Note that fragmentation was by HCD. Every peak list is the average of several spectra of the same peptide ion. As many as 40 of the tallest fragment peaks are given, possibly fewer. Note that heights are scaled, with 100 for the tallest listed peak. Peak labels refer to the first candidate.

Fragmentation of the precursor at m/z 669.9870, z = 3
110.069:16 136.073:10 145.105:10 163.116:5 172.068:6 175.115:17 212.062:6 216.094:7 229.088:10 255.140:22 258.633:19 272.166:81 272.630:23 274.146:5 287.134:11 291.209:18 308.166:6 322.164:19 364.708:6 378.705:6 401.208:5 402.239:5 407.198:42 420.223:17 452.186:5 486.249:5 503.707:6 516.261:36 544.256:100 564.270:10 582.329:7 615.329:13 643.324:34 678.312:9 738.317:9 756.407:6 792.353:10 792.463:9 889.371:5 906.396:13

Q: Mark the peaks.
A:
y1 +R	175.115
y2 +P	272.166
y3 +E	401.208
y4 +Y	564.270
y5 +N	678.312
y6 +N	792.353
y7 +N	906.396
b2 +[iTRAQ4plex]-FD	407.198
b3 +H	544.256
b3++	272.630
b4 +V	643.324
b4++	322.164
b5 +I	756.407
b5++	378.705
b7++ +TN	486.249
y2-NH3	255.140
y7-NH3	889.371
b6-H2O++	420.223
a3	516.261
a4	615.329
int(TN)	216.094
int(NN)	229.088
immonium H	110.069
immonium Y	136.073
intact tag	145.105

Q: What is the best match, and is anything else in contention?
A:
  [iTRAQ4plex]-FDHVITNMNNNYEPR: 99%

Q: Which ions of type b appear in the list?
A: b2, b3, b4, b5 and b7.